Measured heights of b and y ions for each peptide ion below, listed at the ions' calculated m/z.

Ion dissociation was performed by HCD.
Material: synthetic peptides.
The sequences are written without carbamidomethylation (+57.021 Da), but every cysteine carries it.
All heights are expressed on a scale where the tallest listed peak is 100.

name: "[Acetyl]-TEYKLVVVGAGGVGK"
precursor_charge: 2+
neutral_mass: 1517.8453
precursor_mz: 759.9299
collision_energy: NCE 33
productMz: [545.3042, 842.5094, 743.4410, 955.5935, 204.1343, 644.3726, 677.3505, 417.2456, 436.1714, 273.1081, 360.2242, 776.4189, 488.2827, 147.1128, 303.2027, 1083.6885, 542.3478, 564.2664, 516.2922, 875.4873, 623.8795, 1246.7518, 974.5557, 1216.6572, 1031.5771, 487.7815, 688.4008]
intensity: [100, 88, 86, 81, 75, 74, 66, 48, 38, 31, 27, 26, 21, 20, 20, 20, 16, 14, 12, 12, 7, 7, 5, 4, 3, 2, 2]
annotation: ["y7", "y10", "y9", "y11", "y2", "y8", "b5", "y5", "b3", "b2", "y4", "b6", "y6", "y1", "y3", "y12", "y12(2+)", "b4", "b9(2+)", "b7", "y13(2+)", "y13", "b8", "b12", "b9", "b8(2+)", "y14(2+)"]

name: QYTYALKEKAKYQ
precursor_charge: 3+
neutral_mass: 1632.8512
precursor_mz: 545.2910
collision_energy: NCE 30
productMz: [671.8719, 539.8164, 621.3481, 147.0764, 504.2979, 447.7558, 766.4094, 310.1397, 509.2718, 637.3668, 753.4036, 894.5043, 292.1292, 438.2347, 383.7083, 662.8666, 744.3983]
intensity: [100, 77, 74, 56, 33, 31, 28, 23, 21, 21, 18, 15, 10, 10, 5, 5, 5]
annotation: ["y11(2+)", "y9(2+)", "y10(2+)", "y1", "y8(2+)", "y7(2+)", "y6", "y2", "y4", "y5", "y12(2+)", "y7", "b2", "y3", "y6(2+)", "b11(2+)", "b12(2+)"]

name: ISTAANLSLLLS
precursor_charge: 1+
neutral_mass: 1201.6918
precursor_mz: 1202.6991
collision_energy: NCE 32
productMz: [558.2882, 671.3723, 871.4883, 758.4043, 444.2453, 201.1234, 984.5724, 373.2082, 302.1711, 219.1339, 1097.6565]
intensity: [100, 76, 38, 33, 27, 15, 14, 12, 6, 3, 3]
annotation: ["b6", "b7", "b9", "b8", "b5", "b2", "b10", "b4", "b3", "y2", "b11"]

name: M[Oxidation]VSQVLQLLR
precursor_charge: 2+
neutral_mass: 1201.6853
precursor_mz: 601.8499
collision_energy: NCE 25
productMz: [956.5887, 247.1111, 642.4297, 741.4981, 869.5567, 529.3456, 401.2871, 561.2701, 175.1190, 334.1431, 288.2030, 462.2017, 478.7980, 674.3542, 802.4128, 915.4968, 1028.5809, 1055.6571]
intensity: [100, 44, 44, 25, 24, 23, 16, 16, 13, 13, 10, 9, 5, 5, 4, 4, 4, 4]
annotation: ["y8", "b2", "y5", "y6", "y7", "y4", "y3", "b5", "y1", "b3", "y2", "b4", "y8(2+)", "b6", "b7", "b8", "b9", "y9"]

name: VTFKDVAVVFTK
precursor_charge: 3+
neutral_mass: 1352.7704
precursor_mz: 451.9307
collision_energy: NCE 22
productMz: [627.8583, 494.2973, 577.3344, 593.3657, 761.4192, 395.2289, 690.3821, 201.1234, 860.4876, 664.4028, 248.1605, 297.1865, 247.6523, 381.2133, 503.8002, 878.4982, 591.3137, 147.1128, 345.6947, 430.7475, 332.7050, 476.2867, 348.1918, 1006.5931, 296.1605, 480.2816, 959.5560]
intensity: [100, 92, 77, 64, 60, 50, 28, 23, 20, 17, 16, 16, 15, 15, 12, 10, 9, 6, 5, 5, 4, 4, 2, 2, 1, 1, 1]
annotation: ["y11(2+)", "y4", "y10(2+)", "y5", "b7", "y3", "b6", "b2", "b8", "y6", "y2", "y5(2+)", "y4(2+)", "b7(2+)", "y9(2+)", "y8", "b5", "y1", "b6(2+)", "b8(2+)", "y6(2+)", "b4", "b3", "y9", "b5(2+)", "b9(2+)", "b9"]

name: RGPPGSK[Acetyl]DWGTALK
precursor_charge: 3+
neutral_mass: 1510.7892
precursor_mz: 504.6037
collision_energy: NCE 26
productMz: [790.4094, 489.3031, 675.3824, 465.2568, 837.4213, 552.2889, 480.7611, 722.3944, 524.2771, 147.1128, 311.1826, 214.1299, 512.2540, 960.5149, 260.1969, 331.2340, 419.2143, 432.2816, 338.1949, 1047.5470, 1104.5684, 540.7647, 591.2885, 1252.6069, 233.1321, 361.7008, 395.7083, 601.3142, 626.8071, 683.3491, 204.6213]
intensity: [100, 61, 56, 41, 37, 34, 22, 17, 15, 14, 13, 11, 9, 9, 8, 8, 8, 8, 6, 6, 6, 5, 3, 3, 2, 2, 2, 2, 2, 2, 1]
annotation: ["y7", "y5", "y6", "b5", "b8", "b6", "y8(2+)", "b7", "y9(2+)", "y1", "b3", "b2", "b9(2+)", "y8", "y2", "y3", "b8(2+)", "y4", "y6(2+)", "y9", "y10", "b10(2+)", "b11(2+)", "b12", "b5(2+)", "b7(2+)", "y7(2+)", "y11(2+)", "b12(2+)", "b13(2+)", "b4(2+)"]

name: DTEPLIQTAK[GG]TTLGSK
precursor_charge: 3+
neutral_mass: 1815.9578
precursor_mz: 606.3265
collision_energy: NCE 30
productMz: [736.4276, 606.3457, 1020.5684, 217.0819, 1148.6270, 848.4836, 631.3591, 291.1663, 919.5207, 147.1128, 510.7878, 1261.7111, 424.7455, 574.8171, 687.9012, 346.1245, 404.2504, 505.2980, 800.9489, 234.1448, 460.2640]
intensity: [100, 45, 24, 19, 19, 14, 13, 11, 11, 8, 7, 7, 6, 6, 6, 5, 5, 5, 5, 4, 3]
annotation: ["y13(2+)", "y6", "y9", "b2", "y10", "y7", "y11(2+)", "y3", "y8", "y1", "y9(2+)", "y11", "y7(2+)", "y10(2+)", "y12(2+)", "b3", "y4", "y5", "y14(2+)", "y2", "y8(2+)"]

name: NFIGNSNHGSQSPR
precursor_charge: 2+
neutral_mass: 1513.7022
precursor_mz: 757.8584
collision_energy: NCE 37
productMz: [1140.5140, 262.1186, 631.3158, 768.3748, 1253.5981, 969.4497, 375.2027, 570.7607, 882.4177, 1083.4926, 272.1717, 359.2037, 627.3027, 384.6910, 574.2944, 175.1190, 487.2623, 884.4009, 485.2285, 441.7125, 542.2499]
intensity: [100, 68, 55, 36, 28, 24, 22, 22, 18, 18, 15, 13, 13, 11, 10, 8, 7, 6, 5, 4, 4]
annotation: ["y11", "b2", "y6", "y7", "y12", "y9", "b3", "y11(2+)", "y8", "y10", "y2", "y3", "y12(2+)", "y7(2+)", "y5", "y1", "y4", "b8", "y9(2+)", "y8(2+)", "y10(2+)"]

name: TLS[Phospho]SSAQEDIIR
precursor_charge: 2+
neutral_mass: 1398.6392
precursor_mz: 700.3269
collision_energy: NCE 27
productMz: [1185.5148, 931.4843, 215.1390, 773.4152, 844.4523, 1018.5164, 645.3566, 175.1190, 516.3140, 401.2871, 288.2030, 382.1374]
intensity: [100, 66, 62, 61, 61, 43, 40, 35, 22, 17, 15, 10]
annotation: ["y10", "y8", "b2", "y6", "y7", "y9", "y5", "y1", "y4", "y3", "y2", "b3"]

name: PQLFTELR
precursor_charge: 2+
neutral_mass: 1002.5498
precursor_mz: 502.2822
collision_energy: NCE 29
productMz: [778.4457, 226.1186, 665.3617, 518.2933, 906.5043, 288.2030, 339.2027, 175.1190, 417.2456]
intensity: [100, 83, 62, 50, 38, 37, 28, 25, 6]
annotation: ["y6", "b2", "y5", "y4", "y7", "y2", "b3", "y1", "y3"]

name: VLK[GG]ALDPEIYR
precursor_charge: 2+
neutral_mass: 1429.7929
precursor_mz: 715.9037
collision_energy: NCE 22
productMz: [609.8275, 976.5098, 677.3617, 455.2976, 754.4457, 792.3887, 905.4727, 639.4188, 666.3695, 526.3348, 338.1823, 1218.6477, 1093.6252, 213.1598, 175.1190, 1256.6885, 451.2664, 980.5411, 339.1845]
intensity: [100, 72, 61, 46, 38, 35, 33, 21, 21, 20, 9, 9, 7, 5, 4, 3, 2, 2, 1]
annotation: ["y9(2+)", "y8", "y5", "b3", "b6", "y6", "y7", "b5", "y10(2+)", "b4", "y2", "y9", "b9", "b2", "y1", "b10", "y3", "b8", "y5(2+)"]

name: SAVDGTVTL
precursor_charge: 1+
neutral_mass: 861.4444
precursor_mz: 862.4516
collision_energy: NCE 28
productMz: [531.2409, 373.1718, 630.3093, 233.1496, 731.3570, 258.1448, 430.1932, 159.0764, 332.2180, 605.3141, 704.3825, 433.2657, 490.2871]
intensity: [100, 66, 48, 30, 30, 27, 18, 14, 9, 9, 9, 5, 5]
annotation: ["b6", "b4", "b7", "y2", "b8", "b3", "b5", "b2", "y3", "y6", "y7", "y4", "y5"]

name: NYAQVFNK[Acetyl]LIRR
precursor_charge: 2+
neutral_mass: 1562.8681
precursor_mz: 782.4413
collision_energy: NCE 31
productMz: [278.1135, 175.1190, 349.1506, 1389.7638, 643.8882, 477.2092, 725.4199, 608.3697, 576.2776, 988.6050, 1087.6735, 1215.7321, 1286.7692, 1007.4945, 421.2720, 544.3404, 727.4937, 841.5366, 444.3041, 1120.5786, 331.2201]
intensity: [100, 77, 68, 51, 50, 37, 27, 25, 23, 22, 16, 15, 10, 8, 5, 5, 4, 4, 3, 3, 2]
annotation: ["b2", "y1", "b3", "b11", "y10(2+)", "b4", "y11(2+)", "y9(2+)", "b5", "y7", "y8", "y9", "y10", "b8", "y6(2+)", "y8(2+)", "y5", "y6", "y3", "b9", "y2"]

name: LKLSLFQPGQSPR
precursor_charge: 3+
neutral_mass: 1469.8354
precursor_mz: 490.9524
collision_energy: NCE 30
productMz: [641.3365, 321.1719, 544.2838, 702.4549, 555.3865, 359.2037, 487.2623, 242.1863, 830.5134, 272.1717, 442.3024, 351.7311, 355.2704, 769.3951, 175.1190]
intensity: [100, 31, 16, 10, 9, 7, 7, 4, 4, 3, 3, 2, 2, 2, 1]
annotation: ["y6", "y6(2+)", "y5", "b6", "b5", "y3", "y4", "b2", "b7", "y2", "b4", "b6(2+)", "b3", "y7", "y1"]